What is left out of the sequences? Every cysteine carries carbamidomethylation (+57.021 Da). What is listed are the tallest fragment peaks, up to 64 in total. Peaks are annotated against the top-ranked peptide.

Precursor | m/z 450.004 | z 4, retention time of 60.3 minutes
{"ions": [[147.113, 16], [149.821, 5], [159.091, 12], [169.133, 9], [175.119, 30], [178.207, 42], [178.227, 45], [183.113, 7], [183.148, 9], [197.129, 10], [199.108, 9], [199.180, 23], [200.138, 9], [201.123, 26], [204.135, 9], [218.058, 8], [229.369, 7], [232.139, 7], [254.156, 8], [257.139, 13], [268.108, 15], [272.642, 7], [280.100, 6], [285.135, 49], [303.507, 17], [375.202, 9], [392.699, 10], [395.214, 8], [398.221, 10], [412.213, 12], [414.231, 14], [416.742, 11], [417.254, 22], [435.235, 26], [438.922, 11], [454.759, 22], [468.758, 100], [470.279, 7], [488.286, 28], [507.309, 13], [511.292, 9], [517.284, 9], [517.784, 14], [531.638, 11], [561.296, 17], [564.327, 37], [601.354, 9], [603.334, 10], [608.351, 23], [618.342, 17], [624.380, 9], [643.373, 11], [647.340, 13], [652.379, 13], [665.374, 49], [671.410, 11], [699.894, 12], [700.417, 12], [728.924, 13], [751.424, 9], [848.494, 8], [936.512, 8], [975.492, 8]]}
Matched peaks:
ion	m/z
y1	175.119
y2	417.254
y3	564.327
y4	665.374
b2	285.135
b3	398.221
b7(2+)	412.213
b8	936.512
b8(2+)	468.758
b9(2+)	517.284
a2	257.139
Interpretation: FHLGDRPIPVTFK[+114.0429]R (near certain, 99%)
Chemical formula: C83H129N25O20 | Explained intensity: 33% | Bonds covered: 9 of 13 | Precursor neutral mass: 1795.987 Da | Residues whose order the peaks leave open: F1-H2, G4-P7

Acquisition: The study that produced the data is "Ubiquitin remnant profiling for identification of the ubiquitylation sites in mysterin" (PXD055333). The sample under study is from Homo sapiens. The sample: strain: HEK293T; material: cells; genotype: mysterin RZ finger mutant (H4509A) overexpression; extract: K-ε-GG ubiquitin remnant peptide enrichment. The protease used was trypsin. Mass spectrometer: Orbitrap Fusion Lumos. Fragmentation method: HCD.